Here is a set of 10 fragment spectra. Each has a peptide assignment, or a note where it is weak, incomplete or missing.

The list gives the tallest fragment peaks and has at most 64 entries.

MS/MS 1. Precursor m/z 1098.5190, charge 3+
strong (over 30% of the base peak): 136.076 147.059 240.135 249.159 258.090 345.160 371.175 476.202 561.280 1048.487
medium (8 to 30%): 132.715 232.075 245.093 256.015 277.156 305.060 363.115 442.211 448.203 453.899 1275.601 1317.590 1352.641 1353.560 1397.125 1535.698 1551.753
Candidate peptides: {"IGC[+71.0371]MIAATTTYPM[+15.9949]TSKPEDVFAAMENERK picked at isotope +1": "50%", "IGC[+71.0371]MIAATTTYPMTSKPEDVFAAM[+15.9949]ENERK picked at isotope +1": "10%"}
Marked peaks (best match): 345.160 b3, 1048.487 y18(2+), 476.202 b4, 136.076 imm(Y), 363.115 internal GC[+71.0371]M, 448.203 a4, 1352.641 y24(2+)

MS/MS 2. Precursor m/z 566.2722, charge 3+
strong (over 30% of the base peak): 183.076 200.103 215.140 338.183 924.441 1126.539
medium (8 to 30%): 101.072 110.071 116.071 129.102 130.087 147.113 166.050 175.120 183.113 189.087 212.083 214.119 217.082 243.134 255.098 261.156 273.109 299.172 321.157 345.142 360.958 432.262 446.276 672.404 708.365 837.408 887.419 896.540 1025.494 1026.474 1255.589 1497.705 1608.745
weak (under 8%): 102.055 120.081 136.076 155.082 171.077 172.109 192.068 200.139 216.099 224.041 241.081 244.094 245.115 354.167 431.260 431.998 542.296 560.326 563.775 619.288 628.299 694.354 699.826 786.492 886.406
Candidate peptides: unknown

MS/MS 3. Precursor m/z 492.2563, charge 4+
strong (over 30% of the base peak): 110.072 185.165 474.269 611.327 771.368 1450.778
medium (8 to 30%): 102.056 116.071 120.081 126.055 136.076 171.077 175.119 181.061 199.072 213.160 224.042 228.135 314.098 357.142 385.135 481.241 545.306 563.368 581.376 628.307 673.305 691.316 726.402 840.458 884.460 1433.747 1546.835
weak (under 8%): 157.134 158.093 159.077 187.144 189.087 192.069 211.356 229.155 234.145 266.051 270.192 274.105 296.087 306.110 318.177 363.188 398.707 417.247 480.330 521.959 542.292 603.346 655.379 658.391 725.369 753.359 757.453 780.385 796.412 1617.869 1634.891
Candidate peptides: {"ESDAILRE(+14.02)EIANHGLER": "30%", "ESDAILREE(+14.02)IANHGLER": "30%", "ESDAILR(+14.02)EEIANHGLER": "20%"}
Marked peaks (best match): 474.269 y4, 110.072 imm(H), 611.327 y5, 1450.778 y12, 175.119 y1, 314.098 b3-H2O, 385.135 b4-H2O, 199.072 b2-H2O, 1433.747 y12-NH3, 1546.835 y13-NH3, 102.056 a1, 725.369 y6, 521.959 y13(3+), 1634.891 y14, 1617.869 y14-NH3, 417.247 y3, 363.188 y6(2+), 542.292 internal LRE(+14.02)E, 274.105 internal SDA, 189.087 a2, 796.412 y7, 398.707 y7(2+), 158.093 y1-NH3

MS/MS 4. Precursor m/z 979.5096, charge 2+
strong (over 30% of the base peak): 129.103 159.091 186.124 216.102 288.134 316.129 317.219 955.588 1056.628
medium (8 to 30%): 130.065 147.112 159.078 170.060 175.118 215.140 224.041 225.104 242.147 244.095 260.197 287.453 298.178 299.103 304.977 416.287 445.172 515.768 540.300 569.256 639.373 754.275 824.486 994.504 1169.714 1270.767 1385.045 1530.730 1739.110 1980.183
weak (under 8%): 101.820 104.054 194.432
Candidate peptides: no peptide assigned

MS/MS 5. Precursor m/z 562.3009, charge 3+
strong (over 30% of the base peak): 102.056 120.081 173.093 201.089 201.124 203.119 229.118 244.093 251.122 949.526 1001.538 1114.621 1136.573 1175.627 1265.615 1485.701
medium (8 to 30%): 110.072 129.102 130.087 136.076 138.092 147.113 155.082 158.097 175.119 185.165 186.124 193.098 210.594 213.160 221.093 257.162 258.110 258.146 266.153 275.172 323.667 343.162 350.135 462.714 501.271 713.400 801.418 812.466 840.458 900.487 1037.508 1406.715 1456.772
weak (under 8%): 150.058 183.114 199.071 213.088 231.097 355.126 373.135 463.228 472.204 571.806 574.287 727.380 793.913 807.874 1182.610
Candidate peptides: unassigned

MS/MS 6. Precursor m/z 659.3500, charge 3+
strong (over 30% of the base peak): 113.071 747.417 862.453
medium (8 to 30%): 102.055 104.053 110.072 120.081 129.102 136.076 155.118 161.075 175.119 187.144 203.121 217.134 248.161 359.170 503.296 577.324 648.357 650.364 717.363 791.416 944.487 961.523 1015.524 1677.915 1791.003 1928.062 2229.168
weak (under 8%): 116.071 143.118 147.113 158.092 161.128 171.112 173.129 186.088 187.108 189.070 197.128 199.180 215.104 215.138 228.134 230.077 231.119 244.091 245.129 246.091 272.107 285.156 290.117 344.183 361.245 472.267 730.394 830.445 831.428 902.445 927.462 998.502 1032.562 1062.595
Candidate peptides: no peptide assigned

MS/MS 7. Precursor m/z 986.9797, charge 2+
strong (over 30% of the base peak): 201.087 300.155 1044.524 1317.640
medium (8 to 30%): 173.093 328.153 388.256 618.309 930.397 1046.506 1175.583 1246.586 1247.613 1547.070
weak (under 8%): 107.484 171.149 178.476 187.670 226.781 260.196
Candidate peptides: {"GE(+14.02)VVNE(+14.02)AAMPDLTDDQLK": "90%"}
Backbone bonds with an ion: 8 of 17
Marked peaks: 1044.524 y9, 201.087 b2, 300.155 b3, 1317.640 y12, 1246.586 y11, 173.093 a2, 388.256 y3, 618.309 y5, 260.196 y2

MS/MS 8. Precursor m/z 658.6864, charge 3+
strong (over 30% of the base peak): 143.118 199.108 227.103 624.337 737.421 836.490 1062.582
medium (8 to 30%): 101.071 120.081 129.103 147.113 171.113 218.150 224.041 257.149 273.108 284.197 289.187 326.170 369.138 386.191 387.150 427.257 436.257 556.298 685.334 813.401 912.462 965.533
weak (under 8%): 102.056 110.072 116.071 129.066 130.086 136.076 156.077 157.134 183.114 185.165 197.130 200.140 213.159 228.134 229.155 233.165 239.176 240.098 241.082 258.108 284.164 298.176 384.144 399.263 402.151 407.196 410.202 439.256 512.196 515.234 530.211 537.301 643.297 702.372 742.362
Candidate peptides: {"AVLE(+14.02)EEQVPEVLSTFAAK": "80%", "AVLEE(+14.02)EQVPEVLSTFAAK": "5%"}
Marked peaks (best match): 1062.582 y10, 227.103 internal PE, 624.337 y6, 836.490 y8, 143.118 a2, 737.421 y7, 199.108 internal PE-CO, 171.113 b2, 326.170 internal VPE, 120.081 imm(F), 284.197 b3, 965.533 y9, 813.401 b7, 912.462 b8, 147.113 y1, 369.138 internal EEQ-H2O, 387.150 internal EEQ, 556.298 b5, 685.334 b6, 218.150 y2, 436.257 y4, 101.071 imm(Q), 289.187 y3, 257.149 internal LE(+14.02), 129.103 y1-H2O, 386.191 internal LE(+14.02)E, 273.108 internal E(+14.02)E, 427.257 b4, 258.108 internal EQ, 537.301 y5, 229.155 internal LE(+14.02)-CO, 402.151 internal E(+14.02)EE, 530.211 internal E(+14.02)EEQ, 130.086 y1-NH3, 515.234 internal LE(+14.02)EE, 407.196 internal STFA, 439.256 internal PEVL, 185.165 internal VL-CO, 240.098 internal EQ-H2O, 102.056 imm(E), 384.144 internal E(+14.02)EE-H2O, 200.140 y2-H2O, 399.263 a4, 197.130 internal VP, 213.159 internal VL, 228.134 internal QV

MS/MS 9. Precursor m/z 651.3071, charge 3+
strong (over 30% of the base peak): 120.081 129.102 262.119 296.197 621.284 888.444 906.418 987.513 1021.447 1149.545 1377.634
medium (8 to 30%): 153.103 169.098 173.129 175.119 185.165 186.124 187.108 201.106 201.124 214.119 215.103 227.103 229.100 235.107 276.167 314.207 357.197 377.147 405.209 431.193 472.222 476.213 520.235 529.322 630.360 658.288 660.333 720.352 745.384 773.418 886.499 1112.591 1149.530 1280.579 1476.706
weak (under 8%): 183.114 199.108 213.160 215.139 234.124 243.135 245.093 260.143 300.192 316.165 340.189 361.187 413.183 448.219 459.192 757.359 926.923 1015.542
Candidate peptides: no peptide assigned

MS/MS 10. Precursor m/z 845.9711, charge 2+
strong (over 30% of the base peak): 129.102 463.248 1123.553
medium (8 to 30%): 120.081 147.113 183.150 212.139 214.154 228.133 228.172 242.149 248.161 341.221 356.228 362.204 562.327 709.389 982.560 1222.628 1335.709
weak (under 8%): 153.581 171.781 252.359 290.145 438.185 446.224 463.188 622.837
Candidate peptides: unknown

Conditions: The sample was prepared from Bacillus subtilis subsp. subtilis str. 168. Digestion was done with trypsin. Source instrument: Q Exactive.